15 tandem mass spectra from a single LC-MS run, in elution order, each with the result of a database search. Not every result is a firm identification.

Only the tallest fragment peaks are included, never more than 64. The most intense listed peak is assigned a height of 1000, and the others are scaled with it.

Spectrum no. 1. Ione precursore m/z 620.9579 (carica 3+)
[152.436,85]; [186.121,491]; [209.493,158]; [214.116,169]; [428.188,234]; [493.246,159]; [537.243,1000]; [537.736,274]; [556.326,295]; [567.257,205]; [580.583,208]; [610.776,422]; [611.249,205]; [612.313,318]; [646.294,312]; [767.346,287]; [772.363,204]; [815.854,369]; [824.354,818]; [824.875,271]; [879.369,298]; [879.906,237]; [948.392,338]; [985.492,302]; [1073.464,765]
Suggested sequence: NVNNQAFPQGHNHNNR
Posterior probability: 90%
Explained intensity: 36%; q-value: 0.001; Residues whose order the peaks leave open: N1-V2, N4-Q5, P8-R16
Ions assigned: 186.121 a2 | 214.116 b2 | 537.243 y9²⁺ | 610.776 y10²⁺ | 646.294 y11²⁺ | 767.346 y13²⁺ | 815.854 y14-NH3²⁺

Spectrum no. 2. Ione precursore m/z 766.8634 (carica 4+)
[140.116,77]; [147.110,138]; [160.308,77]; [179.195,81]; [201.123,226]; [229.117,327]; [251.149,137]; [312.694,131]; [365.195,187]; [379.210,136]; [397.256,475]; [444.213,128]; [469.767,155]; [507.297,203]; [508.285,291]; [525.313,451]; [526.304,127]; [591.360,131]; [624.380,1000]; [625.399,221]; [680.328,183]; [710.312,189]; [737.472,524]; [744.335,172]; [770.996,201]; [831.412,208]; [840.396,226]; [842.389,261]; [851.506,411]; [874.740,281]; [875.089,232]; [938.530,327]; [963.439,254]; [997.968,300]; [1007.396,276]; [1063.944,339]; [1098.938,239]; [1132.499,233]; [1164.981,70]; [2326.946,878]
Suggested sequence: LDQSPM(ox)HSISHHHTGDESNSNLVQHIK
Posterior probability: 90%
Explained intensity: 54%; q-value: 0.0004; Residues whose order the peaks leave open: L1-D2, Q3-S4, P5-N19, H25-I26
Ions assigned: 147.110 y1 | 201.123 a2 | 229.117 b2 | 251.149 internal-HI | 312.694 y5²⁺ | 379.210 internal-QHI | 397.256 y3 | 444.213 b4 | 469.767 y8²⁺ | 508.285 y4-NH3 | 525.313 y4 | 624.380 y5 | 737.472 y6 | 831.412 y15-NH3²⁺ | 851.506 y7 | 938.530 y8 | 1063.944 b19²⁺ | 1098.938 b20-NH3²⁺

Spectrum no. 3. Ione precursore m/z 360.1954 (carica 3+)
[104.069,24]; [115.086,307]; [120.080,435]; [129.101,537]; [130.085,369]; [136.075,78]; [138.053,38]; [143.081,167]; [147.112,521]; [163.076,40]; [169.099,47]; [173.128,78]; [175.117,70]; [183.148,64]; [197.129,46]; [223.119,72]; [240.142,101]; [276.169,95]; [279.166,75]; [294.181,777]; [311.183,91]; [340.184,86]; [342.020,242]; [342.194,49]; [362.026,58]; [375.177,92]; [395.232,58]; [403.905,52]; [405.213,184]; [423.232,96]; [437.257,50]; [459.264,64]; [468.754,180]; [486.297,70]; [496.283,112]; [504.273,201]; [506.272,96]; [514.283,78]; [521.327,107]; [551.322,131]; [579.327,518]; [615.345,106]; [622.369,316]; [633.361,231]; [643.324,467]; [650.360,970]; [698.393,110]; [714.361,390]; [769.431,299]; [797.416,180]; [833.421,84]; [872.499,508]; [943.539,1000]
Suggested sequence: AAM(ox)RPIEFK
Posterior probability: 99%
Explained intensity: 53%; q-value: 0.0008; Residues whose order the peaks leave open: P5-I6
Ions assigned: 115.086 a2 | 120.080 immonium F | 129.101 y1-H2O | 130.085 y1-NH3 | 143.081 b2 | 147.112 y1 | 276.169 y2-H2O | 294.181 y2 | 340.184 internal-PIE | 395.232 y6²⁺ | 405.213 y3-H2O | 423.232 y3 | 468.754 y7²⁺ | 504.273 y8²⁺ | 514.283 internal-M(ox)RPI | 615.345 y5-H2O | 633.361 y5 | 872.499 y7-CH4SO | 943.539 y8-CH4SO

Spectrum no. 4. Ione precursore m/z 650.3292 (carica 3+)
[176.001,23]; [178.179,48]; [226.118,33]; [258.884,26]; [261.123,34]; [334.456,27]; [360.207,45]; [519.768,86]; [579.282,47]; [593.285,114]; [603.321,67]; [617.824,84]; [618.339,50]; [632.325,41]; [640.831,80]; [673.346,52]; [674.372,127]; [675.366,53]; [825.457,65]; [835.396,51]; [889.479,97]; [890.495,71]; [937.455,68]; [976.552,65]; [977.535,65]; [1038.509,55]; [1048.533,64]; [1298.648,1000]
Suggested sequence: QQPPQQQPQPM(ox)LIM(ox)PR
Posterior probability: 60%
Ions assigned: 579.282 b5 | 835.396 b7 | 889.479 y7

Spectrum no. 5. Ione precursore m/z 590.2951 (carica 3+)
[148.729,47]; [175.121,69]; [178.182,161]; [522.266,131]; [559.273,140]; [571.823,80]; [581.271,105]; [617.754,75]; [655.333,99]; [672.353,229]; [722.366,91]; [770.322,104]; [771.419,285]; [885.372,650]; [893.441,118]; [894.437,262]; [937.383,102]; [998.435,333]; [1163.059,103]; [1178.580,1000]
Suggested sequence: KSDEVIVIDDDDLHR
Posterior probability: 90%
Explained intensity: 46%; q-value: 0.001; Residues whose order the peaks leave open: K1-E4, D9-H14
Ions assigned: 175.121 y1 | 522.266 y4-H2O | 559.273 b5 | 655.333 y11²⁺ | 672.353 b6 | 771.419 b7 | 885.372 y7 | 998.435 y8

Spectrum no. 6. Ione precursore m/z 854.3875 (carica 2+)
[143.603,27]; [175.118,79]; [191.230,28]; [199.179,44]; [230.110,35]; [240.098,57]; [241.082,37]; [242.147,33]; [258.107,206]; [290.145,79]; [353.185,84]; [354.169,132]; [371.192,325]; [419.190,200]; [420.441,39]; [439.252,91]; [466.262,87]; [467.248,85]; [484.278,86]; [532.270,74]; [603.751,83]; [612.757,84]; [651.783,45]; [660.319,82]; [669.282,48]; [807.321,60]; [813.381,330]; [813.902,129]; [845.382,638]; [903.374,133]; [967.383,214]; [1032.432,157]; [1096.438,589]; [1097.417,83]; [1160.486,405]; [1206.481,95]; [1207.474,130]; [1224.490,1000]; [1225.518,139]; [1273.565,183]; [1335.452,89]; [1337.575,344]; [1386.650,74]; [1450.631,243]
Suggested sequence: QELIQEC(cam)M(ox)QIEDR
Posterior probability: 99%
Explained intensity: 70%; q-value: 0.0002; Residues whose order the peaks leave open: Q1-E2, C7-M8
Ions assigned: 175.118 y1 | 230.110 a2 | 240.098 b2-H2O | 241.082 b2-NH3 | 242.147 internal-IQ | 258.107 b2 | 290.145 y2 | 353.185 b3-H2O | 354.169 b3-NH3 | 371.192 b3 | 419.190 y3 | 466.262 b4-H2O | 467.248 b4-NH3 | 484.278 b4 | 532.270 y4 | 603.751 y9-H2O²⁺ | 612.757 y9²⁺ | 660.319 y5 | 669.282 y10²⁺ | 845.382 prec-H2O²⁺ | 967.383 y7 | 1032.432 y8-CH4SO | 1096.438 y8 | 1206.481 y9-H2O | 1207.474 y9-NH3 | 1224.490 y9 | 1337.575 y10

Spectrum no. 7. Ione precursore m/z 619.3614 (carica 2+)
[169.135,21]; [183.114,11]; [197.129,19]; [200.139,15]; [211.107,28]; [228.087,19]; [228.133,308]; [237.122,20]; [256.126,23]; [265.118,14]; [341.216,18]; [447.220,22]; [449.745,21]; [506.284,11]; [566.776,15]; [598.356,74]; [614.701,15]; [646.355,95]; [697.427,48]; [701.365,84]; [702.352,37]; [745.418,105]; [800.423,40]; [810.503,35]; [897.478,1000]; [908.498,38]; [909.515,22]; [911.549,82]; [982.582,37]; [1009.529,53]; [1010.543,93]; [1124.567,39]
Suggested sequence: GPTATLVPIGSPK
Posterior probability: 90%
Explained intensity: 25%; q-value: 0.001; Residues whose order the peaks leave open: G1-T3, P8-K13
Ions assigned: 228.133 a3 | 256.126 b3 | 598.356 y6 | 697.427 y7 | 810.503 y8 | 911.549 y9 | 982.582 y10

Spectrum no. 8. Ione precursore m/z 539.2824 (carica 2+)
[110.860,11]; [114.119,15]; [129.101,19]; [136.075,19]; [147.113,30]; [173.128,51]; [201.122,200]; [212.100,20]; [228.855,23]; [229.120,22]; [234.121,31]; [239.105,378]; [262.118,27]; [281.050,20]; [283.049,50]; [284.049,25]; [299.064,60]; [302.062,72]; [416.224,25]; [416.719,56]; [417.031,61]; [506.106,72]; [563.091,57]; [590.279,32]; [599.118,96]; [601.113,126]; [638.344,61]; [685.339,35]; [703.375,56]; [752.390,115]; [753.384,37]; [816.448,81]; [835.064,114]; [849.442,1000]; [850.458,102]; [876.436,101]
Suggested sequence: DIPNGSFSIK
Posterior probability: 90%
Explained intensity: 47%; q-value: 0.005; Residues whose order the peaks leave open: D1-I2, G5-I9
Ions assigned: 129.101 y1-H2O | 147.113 y1 | 201.122 a2 | 212.100 internal-PN | 229.120 b2 | 416.224 y8-H2O²⁺ | 416.719 y8-NH3²⁺ | 638.344 y6 | 752.390 y7 | 849.442 y8

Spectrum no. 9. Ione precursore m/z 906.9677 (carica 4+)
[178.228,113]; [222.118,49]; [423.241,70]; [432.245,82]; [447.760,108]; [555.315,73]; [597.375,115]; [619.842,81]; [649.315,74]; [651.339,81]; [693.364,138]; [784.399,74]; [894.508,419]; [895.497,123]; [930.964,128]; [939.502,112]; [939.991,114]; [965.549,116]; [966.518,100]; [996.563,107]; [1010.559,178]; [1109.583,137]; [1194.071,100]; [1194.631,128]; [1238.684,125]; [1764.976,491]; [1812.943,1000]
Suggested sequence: RHAGVLTQFVEM(ox)M(ox)TNLPLNTTTATAPAEPQKPK
Posterior probability: 90%
Explained intensity: 73%; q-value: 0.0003; Residues whose order the peaks leave open: R1-Q8, M13-T14, N15-L16, P17-T24, P26-E28, P29-K33
Ions assigned: 423.241 b8-H2O²⁺ | 432.245 b8²⁺ | 447.760 y8²⁺ | 555.315 b10²⁺ | 597.375 y5 | 619.842 b11²⁺ | 693.364 b12²⁺ | 894.508 y8 | 930.964 b16²⁺ | 965.549 y9 | 996.563 y19²⁺ | 1010.559 b9 | 1238.684 b11 | 1764.976 y17 | 1812.943 prec²⁺

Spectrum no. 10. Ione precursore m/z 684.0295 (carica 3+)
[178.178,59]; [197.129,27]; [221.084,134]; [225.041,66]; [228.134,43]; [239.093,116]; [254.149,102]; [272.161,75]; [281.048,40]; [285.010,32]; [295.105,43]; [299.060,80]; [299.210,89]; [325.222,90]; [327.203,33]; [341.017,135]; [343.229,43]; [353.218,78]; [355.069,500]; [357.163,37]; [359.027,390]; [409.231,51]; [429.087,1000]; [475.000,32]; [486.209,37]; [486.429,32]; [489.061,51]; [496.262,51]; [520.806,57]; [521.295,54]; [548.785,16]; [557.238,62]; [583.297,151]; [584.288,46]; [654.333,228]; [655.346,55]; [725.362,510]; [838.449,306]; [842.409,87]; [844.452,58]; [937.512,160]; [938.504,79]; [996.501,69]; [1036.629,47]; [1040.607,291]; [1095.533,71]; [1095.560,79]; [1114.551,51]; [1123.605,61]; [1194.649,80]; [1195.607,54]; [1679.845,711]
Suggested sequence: LGTVPVC(cam)EASVVIAASSPHR
Posterior probability: 99%
Explained intensity: 42%; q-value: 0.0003; Residues whose order the peaks leave open: L1-T3, P5-E8, S10-V11, P18-H19
Ions assigned: 197.129 internal-VP | 254.149 b3-H2O | 272.161 b3 | 353.218 b4-H2O | 409.231 y3 | 496.262 y4 | 557.238 internal-PVC(cam)EA | 583.297 y5 | 654.333 y6 | 725.362 y7 | 838.449 y8 | 937.512 y9 | 938.504 b19²⁺ | 996.501 b10-H2O | 1095.560 b11-H2O | 1123.605 y11 | 1194.649 y12 | 1679.845 y16

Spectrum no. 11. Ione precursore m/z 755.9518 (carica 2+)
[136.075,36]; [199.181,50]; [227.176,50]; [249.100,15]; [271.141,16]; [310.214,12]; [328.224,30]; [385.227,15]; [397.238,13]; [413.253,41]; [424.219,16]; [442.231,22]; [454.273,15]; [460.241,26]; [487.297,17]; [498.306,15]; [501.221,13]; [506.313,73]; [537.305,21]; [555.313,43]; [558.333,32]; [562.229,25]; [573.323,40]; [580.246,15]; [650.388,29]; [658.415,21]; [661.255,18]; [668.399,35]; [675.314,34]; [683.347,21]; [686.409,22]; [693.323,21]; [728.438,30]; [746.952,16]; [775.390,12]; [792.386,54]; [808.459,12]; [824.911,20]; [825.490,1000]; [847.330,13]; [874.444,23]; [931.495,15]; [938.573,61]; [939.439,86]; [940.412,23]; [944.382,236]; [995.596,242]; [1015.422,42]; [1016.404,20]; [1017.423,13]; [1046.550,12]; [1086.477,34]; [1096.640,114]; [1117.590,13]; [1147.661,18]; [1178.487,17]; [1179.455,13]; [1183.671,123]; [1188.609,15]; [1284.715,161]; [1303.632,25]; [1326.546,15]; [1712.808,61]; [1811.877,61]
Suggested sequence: LLTSTGLPGLAAQIR
Posterior probability: 99%
Explained intensity: 64%; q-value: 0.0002; Residues whose order the peaks leave open: G9-L10, A12-R15
Ions assigned: 199.181 a2 | 227.176 b2 | 271.141 internal-AAQ | 310.214 b3-H2O | 328.224 b3 | 397.238 b4-H2O | 413.253 y8²⁺ | 487.297 y4 | 498.306 y10²⁺ | 555.313 b6-H2O | 558.333 y5 | 573.323 b6 | 658.415 a7 | 668.399 b7-H2O | 686.409 b7 | 728.438 y7 | 746.952 prec-H2O²⁺ | 808.459 y8-NH3 | 825.490 y8 | 938.573 y9 | 995.596 y10 | 1096.640 y11 | 1183.671 y12 | 1284.715 y13

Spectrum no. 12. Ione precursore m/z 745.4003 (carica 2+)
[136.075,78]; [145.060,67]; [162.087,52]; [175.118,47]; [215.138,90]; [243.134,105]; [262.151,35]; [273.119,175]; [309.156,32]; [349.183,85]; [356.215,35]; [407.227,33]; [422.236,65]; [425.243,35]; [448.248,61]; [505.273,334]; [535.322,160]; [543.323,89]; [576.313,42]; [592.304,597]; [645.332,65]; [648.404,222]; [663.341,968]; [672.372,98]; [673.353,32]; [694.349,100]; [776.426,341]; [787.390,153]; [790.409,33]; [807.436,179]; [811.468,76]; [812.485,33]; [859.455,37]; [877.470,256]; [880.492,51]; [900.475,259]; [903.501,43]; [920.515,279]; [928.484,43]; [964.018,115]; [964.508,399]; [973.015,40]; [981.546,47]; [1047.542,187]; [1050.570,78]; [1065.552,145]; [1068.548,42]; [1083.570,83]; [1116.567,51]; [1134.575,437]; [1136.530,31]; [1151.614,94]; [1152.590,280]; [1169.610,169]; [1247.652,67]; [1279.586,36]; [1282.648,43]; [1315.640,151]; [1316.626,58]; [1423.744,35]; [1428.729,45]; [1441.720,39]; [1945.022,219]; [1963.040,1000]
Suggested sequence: ELISFLDEPSAIR
Posterior probability: 99%
Explained intensity: 16%; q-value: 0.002; Residues whose order the peaks leave open: E1-L2, D7-E8, P9-I12
Ions assigned: 175.118 y1 | 215.138 a2 | 243.134 b2 | 356.215 b3 | 543.323 y5 | 787.390 y7 | 900.475 y8 | 1047.542 y9 | 1116.567 y10-H2O | 1134.575 y10 | 1247.652 y11

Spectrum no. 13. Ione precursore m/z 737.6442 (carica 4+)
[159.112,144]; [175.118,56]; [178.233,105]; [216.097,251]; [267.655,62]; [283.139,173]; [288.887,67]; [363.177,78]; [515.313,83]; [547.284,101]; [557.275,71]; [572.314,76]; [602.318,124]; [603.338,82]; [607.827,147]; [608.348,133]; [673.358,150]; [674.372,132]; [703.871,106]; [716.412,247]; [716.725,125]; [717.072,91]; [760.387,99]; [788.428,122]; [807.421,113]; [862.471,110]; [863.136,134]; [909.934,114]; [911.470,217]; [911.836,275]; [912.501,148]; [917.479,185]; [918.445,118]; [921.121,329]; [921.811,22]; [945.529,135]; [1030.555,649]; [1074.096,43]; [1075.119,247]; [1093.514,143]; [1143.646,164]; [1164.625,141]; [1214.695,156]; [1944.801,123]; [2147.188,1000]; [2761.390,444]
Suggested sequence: TNFEATHPPILIDNGLAILENEKIER
Posterior probability: 90%
Explained intensity: 44%; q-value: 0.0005; Residues whose order the peaks leave open: T1-N2, E4-H7, P8-I12, D13-L16, E22-E25
Ions assigned: 175.118 y1 | 216.097 b2 | 572.314 y9²⁺ | 602.318 b11-H2O²⁺ | 674.372 y5 | 716.412 y19³⁺ | 788.428 y6 | 807.421 y14²⁺ | 862.471 y23³⁺ | 917.479 y7 | 1030.555 y8 | 1074.096 y19²⁺ | 1143.646 y9 | 1214.695 y10 | 2147.188 y19

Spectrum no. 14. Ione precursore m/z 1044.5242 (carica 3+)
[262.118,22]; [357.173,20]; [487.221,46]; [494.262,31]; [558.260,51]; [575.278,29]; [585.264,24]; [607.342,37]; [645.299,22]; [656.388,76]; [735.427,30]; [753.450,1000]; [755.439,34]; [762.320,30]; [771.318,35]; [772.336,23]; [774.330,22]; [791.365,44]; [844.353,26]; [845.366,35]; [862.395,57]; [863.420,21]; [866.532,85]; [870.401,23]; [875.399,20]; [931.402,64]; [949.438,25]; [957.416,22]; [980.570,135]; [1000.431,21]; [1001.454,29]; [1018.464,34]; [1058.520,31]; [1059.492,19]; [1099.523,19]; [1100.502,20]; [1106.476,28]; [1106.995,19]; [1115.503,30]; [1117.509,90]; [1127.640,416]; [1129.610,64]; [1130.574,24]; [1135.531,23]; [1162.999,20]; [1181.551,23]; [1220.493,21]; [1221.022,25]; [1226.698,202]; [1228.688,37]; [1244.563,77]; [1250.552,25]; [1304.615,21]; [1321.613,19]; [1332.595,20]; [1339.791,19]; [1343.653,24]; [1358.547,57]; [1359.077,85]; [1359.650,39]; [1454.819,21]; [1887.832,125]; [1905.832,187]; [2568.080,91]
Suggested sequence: QLDFASEASSVDAGGGGENLVFNLPPGLEIK
Posterior probability: 99%
Explained intensity: 73%; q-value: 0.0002; Residues whose order the peaks leave open: Q1-D3, F4-A5, S6-E7, S10-V11, G14-N19, P26-K31
Ions assigned: 262.118 internal-FN | 357.173 b3 | 487.221 b4-NH3 | 494.262 internal-PPGLE | 558.260 b5-NH3 | 575.278 b5 | 607.342 internal-PPGLEI | 645.299 b6-NH3 | 656.388 y6 | 735.427 y7-H2O | 753.450 y7 | 774.330 b7-NH3 | 791.365 b7 | 845.366 b8-NH3 | 862.395 b8 | 866.532 y8 | 931.402 b9-H2O | 949.438 b9 | 980.570 y9 | 1018.464 b10-H2O | 1117.509 b11-H2O | 1127.640 y10 | 1135.531 b11 | 1226.698 y11 | 1250.552 b12 | 1321.613 b13 | 1339.791 y12 | 1887.832 b20-H2O | 1905.832 b20

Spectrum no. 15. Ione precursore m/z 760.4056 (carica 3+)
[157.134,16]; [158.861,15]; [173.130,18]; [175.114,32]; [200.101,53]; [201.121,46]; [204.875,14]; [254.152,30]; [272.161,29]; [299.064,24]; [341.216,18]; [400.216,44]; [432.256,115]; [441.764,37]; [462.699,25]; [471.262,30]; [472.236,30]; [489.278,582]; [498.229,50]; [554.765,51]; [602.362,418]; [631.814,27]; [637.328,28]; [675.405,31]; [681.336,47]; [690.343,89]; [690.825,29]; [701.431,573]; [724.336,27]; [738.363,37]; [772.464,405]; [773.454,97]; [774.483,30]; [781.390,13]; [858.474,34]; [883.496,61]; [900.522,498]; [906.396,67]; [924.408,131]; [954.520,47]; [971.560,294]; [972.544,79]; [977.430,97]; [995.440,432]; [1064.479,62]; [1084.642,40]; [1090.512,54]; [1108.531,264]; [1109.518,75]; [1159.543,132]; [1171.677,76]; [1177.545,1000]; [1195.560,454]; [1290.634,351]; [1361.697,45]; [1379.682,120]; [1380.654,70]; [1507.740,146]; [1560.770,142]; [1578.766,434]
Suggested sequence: EGADVHTDVAISLAQAVLGGTVR
Posterior probability: 99%
Explained intensity: 89%; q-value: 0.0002; Residues whose order the peaks leave open: E1-V9, G20-R23
Ions assigned: 173.130 internal-IS-CO | 200.101 internal-AQ | 201.121 internal-IS | 254.152 internal-AIS-H2O | 272.161 internal-AIS | 341.216 internal-AVLG | 400.216 internal-SLAQ | 432.256 y4 | 441.764 y9-H2O²⁺ | 462.699 b9²⁺ | 471.262 y5-H2O | 489.278 y5 | 498.229 b10²⁺ | 554.765 b11²⁺ | 602.362 y6 | 681.336 b14-H2O²⁺ | 690.343 b14²⁺ | 701.431 y7 | 772.464 y8 | 781.390 b16-NH3²⁺ | 883.496 y9-NH3 | 900.522 y9 | 906.396 b9-H2O | 924.408 b9 | 954.520 y10-NH3 | 971.560 y10 | 977.430 b10-H2O | 995.440 b10 | 1084.642 y11 | 1090.512 b11-H2O | 1108.531 b11 | 1171.677 y12 | 1177.545 b12-H2O | 1195.560 b12 | 1290.634 b13-H2O | 1379.682 b14 | 1507.740 b15 | 1560.770 b16-H2O | 1578.766 b16

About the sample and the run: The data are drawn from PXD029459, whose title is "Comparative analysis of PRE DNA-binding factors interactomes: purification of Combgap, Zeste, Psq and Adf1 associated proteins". The sample under study is from Drosophila melanogaster. Recorded for this sample: strain: S2 cells; material: nuclear extract; extract: immunoprecipitation eluate. The proteins had been digested by trypsin. Spectra from Orbitrap Fusion Lumos.